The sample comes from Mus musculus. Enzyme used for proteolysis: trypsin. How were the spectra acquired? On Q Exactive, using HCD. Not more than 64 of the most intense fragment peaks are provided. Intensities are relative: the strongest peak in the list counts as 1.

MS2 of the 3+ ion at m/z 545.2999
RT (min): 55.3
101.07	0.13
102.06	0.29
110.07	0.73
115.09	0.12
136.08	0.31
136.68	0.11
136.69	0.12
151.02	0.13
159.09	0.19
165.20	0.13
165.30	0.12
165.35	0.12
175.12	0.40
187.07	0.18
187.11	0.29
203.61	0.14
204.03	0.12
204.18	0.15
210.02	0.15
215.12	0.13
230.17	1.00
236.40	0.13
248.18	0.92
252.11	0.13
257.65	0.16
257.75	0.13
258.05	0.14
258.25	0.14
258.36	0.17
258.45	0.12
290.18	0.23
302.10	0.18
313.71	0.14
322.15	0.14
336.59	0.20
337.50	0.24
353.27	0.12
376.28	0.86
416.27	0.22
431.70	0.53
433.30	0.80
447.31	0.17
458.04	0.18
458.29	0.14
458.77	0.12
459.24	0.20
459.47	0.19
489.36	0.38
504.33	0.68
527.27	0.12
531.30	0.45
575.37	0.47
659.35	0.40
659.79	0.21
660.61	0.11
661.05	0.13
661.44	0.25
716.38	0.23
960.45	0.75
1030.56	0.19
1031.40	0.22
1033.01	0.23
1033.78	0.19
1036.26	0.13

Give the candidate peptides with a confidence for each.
{"(tmt)-SVDQGEDVAAGK(tmt)": "99%"}

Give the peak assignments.
101.07 = immonium Q; 102.06 = immonium E; 230.17 = whole tag; 302.10 = internal GED; 376.28 = y1; 416.27 = b2; 433.30 = y2; 504.33 = y3; 531.30 = b3; 575.37 = y4; 659.35 = b4; 716.38 = b5; 960.45 = b7